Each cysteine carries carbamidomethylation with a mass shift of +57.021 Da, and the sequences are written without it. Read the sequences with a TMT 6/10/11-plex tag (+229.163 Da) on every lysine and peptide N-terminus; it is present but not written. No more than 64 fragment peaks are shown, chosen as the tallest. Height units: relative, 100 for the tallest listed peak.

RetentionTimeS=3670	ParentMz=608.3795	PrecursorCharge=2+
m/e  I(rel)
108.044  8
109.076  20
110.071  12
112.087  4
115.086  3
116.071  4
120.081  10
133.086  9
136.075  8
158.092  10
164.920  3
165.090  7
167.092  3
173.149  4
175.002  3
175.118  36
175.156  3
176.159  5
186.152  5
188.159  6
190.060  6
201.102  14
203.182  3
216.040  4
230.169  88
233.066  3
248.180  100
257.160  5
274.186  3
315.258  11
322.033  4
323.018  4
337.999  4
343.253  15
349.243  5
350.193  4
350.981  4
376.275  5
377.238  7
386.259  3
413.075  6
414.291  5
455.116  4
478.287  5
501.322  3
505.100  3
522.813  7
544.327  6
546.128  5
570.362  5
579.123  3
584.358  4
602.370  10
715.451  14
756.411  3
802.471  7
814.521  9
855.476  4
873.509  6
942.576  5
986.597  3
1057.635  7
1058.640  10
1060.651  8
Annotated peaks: 112.087 imm R-NH3, 158.092 y1-NH3, 175.118 y1, 230.169 tag ion, 257.160 y2-NH3, 274.186 y2, 315.258 a1, 343.253 b1, 414.291 b2, 501.322 b3, 584.358 b4-H2O, 602.370 b4, 715.451 b5, 802.471 y7, 814.521 b6, 873.509 y8, 942.576 b7
Candidate: LASTLVQVR
Posterior probability: 99%
Modifications: only the fixed ones; Calculated monoisotopic mass: 1214.7550 Da; Error: -8.6 ppm; Explained intensity: 39%; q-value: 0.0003; Protein match: Rho GTPase-activating protein 30 (Arhgap30, Q640N3); Protein positions: 927-935; Species: Mus musculus; Observed mass: 1214.744 Da; Stretches of unproven order: none

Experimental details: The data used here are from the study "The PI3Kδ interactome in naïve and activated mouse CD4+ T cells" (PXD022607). Sample organism: Mus musculus. Sample details: material: CD4+ T cell blasts; extract: streptavidin affinity purification; mixed: p110δ-AviTag vs control pull-down, unstimulated vs TCR-stimulated. Digested with trypsin. Acquisition: HCD on Q Exactive Plus.